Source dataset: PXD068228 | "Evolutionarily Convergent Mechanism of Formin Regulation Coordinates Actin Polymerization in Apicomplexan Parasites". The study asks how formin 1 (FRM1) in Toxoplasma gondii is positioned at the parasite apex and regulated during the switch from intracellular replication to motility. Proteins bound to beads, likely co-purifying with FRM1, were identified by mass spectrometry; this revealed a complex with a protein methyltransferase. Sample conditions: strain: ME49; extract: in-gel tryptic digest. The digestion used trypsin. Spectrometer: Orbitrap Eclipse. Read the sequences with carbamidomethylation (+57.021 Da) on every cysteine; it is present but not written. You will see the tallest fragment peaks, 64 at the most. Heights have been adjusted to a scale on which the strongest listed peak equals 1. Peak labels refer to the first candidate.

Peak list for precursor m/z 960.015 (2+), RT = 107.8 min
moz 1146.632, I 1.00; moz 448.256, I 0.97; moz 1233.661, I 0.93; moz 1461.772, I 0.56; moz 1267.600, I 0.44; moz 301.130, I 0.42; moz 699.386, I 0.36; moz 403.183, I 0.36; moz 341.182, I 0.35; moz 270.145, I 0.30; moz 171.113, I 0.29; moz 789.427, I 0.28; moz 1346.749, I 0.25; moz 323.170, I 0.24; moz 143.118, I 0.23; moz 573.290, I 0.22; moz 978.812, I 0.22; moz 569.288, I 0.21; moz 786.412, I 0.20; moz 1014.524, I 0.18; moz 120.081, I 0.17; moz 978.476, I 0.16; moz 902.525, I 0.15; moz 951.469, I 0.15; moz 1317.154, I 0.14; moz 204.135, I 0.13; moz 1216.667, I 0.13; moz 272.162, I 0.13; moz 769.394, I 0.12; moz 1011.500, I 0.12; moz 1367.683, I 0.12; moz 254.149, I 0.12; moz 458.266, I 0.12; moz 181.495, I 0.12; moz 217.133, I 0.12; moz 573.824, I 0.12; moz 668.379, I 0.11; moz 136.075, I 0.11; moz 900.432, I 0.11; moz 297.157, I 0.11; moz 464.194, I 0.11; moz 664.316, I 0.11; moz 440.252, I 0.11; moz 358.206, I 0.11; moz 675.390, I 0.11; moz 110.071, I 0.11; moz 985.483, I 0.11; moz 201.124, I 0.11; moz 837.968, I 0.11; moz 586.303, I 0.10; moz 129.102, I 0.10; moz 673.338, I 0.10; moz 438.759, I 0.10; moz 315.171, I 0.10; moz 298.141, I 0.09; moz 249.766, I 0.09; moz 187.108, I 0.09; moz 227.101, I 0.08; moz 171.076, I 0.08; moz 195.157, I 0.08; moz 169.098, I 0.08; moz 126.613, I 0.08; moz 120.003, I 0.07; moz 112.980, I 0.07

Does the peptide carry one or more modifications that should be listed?
Nope.

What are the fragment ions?
204.135 is y2; 448.256 is y4; 675.390 is y6; 789.427 is y7; 902.525 is y8; 1146.632 is y10; 573.824 is y10^2; 1233.661 is y11; 1346.749 is y12; 1461.772 is y13; 171.113 is b2; 272.162 is b3; 458.266 is b5; 573.290 is b6; 129.102 is y1-H2O; 187.108 is y2-NH3; 254.149 is b3-H2O; 341.182 is b4-H2O; 440.252 is b5-H2O; 143.118 is a2; 201.124 is int. VT; 403.183 is int. TSVD; 586.303 is int. PFINN; 699.386 is int. PFINNL; 120.081 is F immonium

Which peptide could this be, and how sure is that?
AVTSVDISPFINNLPFGK (prob. 0.99)

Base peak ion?
m/z 1146.632 is identified as y10, representing the last 10 residues (PFINNLPFGK), charge 1+.